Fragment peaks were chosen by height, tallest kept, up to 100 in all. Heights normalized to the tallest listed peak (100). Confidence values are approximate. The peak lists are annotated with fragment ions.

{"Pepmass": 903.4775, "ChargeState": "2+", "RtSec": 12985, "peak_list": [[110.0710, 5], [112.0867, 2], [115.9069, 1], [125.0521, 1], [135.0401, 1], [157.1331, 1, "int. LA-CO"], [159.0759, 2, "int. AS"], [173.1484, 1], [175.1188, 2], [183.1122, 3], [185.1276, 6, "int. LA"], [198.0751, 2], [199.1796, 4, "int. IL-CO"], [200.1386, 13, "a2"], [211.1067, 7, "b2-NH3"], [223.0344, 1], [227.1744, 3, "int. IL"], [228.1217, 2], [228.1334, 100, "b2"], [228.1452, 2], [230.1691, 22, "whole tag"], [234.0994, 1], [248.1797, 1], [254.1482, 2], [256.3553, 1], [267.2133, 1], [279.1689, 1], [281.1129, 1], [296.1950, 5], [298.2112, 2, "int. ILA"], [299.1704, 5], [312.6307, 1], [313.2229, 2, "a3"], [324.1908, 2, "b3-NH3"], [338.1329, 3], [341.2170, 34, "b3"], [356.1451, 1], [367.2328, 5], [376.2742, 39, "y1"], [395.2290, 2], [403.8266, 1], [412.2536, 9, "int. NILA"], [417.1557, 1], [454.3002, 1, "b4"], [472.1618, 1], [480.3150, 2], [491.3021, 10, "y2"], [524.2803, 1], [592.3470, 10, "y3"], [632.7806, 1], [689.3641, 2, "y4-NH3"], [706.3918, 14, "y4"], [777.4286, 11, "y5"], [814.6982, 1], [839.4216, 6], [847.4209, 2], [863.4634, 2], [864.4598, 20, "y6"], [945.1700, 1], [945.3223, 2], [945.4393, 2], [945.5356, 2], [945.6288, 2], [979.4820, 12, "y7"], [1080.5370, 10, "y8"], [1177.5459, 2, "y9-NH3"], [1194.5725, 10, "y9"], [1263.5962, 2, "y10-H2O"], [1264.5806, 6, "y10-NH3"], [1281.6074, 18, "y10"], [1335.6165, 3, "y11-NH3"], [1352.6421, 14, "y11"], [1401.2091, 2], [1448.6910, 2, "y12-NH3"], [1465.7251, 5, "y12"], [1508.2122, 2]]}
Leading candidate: INILASNTDSANTDK[TMT6plex] 99%
Mods: a TMT 6/10/11-plex tag on K15
Monoisotopic mass: 1804.9370 Da
Bond coverage: 13 of 14
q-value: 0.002
Neutral mass: 1804.940 Da
Order not fixed by the main ion series: I1-N2

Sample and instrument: This one is from Chlamydomonas reinhardtii. Conditions of this sample: method: TMT 6-plex, Q Exactive Plus. The digest was prepared with trypsin. How were the ions fragmented? By HCD.